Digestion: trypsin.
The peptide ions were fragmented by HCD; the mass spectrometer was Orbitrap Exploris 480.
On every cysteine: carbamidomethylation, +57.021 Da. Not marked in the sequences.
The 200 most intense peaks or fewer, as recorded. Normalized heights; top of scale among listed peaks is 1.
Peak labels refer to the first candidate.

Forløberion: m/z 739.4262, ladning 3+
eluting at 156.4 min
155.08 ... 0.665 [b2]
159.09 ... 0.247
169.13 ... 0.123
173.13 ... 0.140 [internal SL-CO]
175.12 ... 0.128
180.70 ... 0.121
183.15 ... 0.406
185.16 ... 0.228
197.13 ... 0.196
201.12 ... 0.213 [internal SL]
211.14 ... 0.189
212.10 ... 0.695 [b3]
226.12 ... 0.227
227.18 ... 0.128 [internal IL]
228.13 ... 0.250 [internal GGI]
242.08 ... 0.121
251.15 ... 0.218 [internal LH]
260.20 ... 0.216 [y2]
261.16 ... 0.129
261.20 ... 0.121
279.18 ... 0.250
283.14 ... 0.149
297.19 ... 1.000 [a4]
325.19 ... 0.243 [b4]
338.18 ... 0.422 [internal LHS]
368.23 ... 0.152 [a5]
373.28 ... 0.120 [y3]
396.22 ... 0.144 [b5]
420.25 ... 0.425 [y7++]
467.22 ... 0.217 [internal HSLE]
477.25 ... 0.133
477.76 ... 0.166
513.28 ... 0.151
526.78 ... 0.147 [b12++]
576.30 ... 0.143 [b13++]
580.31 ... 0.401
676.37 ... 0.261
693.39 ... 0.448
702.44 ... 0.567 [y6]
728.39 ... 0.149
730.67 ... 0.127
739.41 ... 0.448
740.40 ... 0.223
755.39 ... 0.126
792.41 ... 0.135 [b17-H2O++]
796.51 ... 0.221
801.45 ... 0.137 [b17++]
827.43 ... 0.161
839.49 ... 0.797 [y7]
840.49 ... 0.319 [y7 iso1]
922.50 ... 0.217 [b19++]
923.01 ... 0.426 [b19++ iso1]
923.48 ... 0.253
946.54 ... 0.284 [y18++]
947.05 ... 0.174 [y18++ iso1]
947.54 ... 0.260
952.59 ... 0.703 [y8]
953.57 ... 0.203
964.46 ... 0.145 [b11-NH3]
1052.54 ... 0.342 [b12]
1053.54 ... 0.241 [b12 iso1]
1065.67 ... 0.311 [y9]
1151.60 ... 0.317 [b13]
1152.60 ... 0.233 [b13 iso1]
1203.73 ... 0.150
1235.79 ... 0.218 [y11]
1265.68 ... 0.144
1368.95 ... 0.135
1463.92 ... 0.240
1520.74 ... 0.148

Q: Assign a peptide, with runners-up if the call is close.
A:
1) GPGIADDKGGIAVILHSLEILK, probability 99%

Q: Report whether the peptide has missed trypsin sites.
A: 1 left uncut: after K8.

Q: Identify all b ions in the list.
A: b2, b3, b4, b5, b12, b13, b17 and b19.

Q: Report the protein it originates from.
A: Glutamate carboxypeptidase, metallopeptidase (Rmet_4870, Q1LDP4), residues 133 to 154.